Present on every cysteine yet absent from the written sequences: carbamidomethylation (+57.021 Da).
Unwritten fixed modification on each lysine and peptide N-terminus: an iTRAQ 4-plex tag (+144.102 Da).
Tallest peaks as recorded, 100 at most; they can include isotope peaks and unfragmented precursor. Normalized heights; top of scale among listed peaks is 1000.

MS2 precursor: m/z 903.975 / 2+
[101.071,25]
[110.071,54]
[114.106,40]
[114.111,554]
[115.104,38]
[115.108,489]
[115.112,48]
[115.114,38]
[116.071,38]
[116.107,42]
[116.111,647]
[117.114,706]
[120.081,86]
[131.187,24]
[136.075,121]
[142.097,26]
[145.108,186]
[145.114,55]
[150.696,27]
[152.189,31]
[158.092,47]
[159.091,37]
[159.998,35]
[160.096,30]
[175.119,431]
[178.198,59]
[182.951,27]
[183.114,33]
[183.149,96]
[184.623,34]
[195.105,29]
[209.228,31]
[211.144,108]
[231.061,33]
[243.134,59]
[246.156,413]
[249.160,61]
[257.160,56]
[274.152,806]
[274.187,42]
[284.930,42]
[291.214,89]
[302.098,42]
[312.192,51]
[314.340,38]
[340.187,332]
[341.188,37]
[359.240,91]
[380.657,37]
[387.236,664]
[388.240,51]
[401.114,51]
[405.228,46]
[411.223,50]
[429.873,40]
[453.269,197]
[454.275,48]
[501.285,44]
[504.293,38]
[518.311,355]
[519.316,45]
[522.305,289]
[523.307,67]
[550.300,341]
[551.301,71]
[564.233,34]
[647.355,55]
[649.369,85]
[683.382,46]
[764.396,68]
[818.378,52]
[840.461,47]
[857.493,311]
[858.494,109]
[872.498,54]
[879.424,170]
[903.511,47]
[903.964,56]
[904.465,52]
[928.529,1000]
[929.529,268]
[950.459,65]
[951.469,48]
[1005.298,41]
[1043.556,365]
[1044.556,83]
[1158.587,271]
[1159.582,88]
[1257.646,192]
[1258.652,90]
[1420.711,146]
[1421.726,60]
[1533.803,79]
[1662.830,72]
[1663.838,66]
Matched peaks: 928.529 [y(8)], 274.152 [b(1)], 117.114 [reporter ion], 387.236 [b(2)], 116.111 [reporter ion], 114.111 [reporter ion], 115.108 [reporter ion], 175.119 [y(1)], 246.156 [a(1)], 1043.556 [y(9)], 518.311 [y(4)], 550.300 [b(3)], 340.187 [internal PLE], 857.493 [y(7)], 522.305 [a(3)], 1158.587 [y(10)], 929.529 [y(8) iso1], 453.269 [internal PLEL], 1257.646 [y(11)], 145.108 [tag ion], 879.424 [b(6)], 1420.711 [y(12)], 136.075 [immonium Y], 858.494 [y(7) iso1], 211.144 [internal PL], 183.149 [internal PL-CO], 359.240 [a(2)], 1258.652 [y(11) iso1], 1159.582 [y(10) iso1], 649.369 [b(4)], 1044.556 [y(9) iso1], 1533.803 [y(13)], 551.301 [b(3) iso1], 764.396 [b(5)], 523.307 [a(3) iso1], 950.459 [b(7)], 1421.726 [y(12) iso1], 243.134 [internal LE], 257.160 [y(2)-NH3], 647.355 [y(5)], 388.240 [b(2) iso1], 411.223 [internal APLE], 115.112 [reporter ion], 951.469 [b(7) iso1], 454.275 [internal PLEL iso1], 158.092 [y(1)-NH3], 840.461 [y(7)-NH3], 683.382 [internal PLELMV], 405.228 [y(3)], 519.316 [y(4) iso1], 501.285 [y(4)-NH3], 116.107 [reporter ion], 274.187 [y(2)], 302.098 [internal DDA], 114.106 [reporter ion], 115.114 [reporter ion], 115.104 [reporter ion], 341.188 [internal PLE iso1], 231.061 [internal DD]
Candidates, best first:
- ELYVDDAPLELMVR - almost certain
Mods: only the fixed ones
Molecular formula: C78[13C]3H131N18[15N]O25S
Calculated mass: 1805.9355 Da
Bonds covered: 12 of 13
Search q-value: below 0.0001
Source protein: Nuclear pore membrane glycoprotein 210-like (Nup210l, Q9D2F7)
Location: 135-148
Observed mass: 1805.935 Da
Order taken from the database: P8-L9

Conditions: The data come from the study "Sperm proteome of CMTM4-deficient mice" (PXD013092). The origin of the sample is Mus musculus. The sample was digested using trypsin. These spectra were measured on Q Exactive.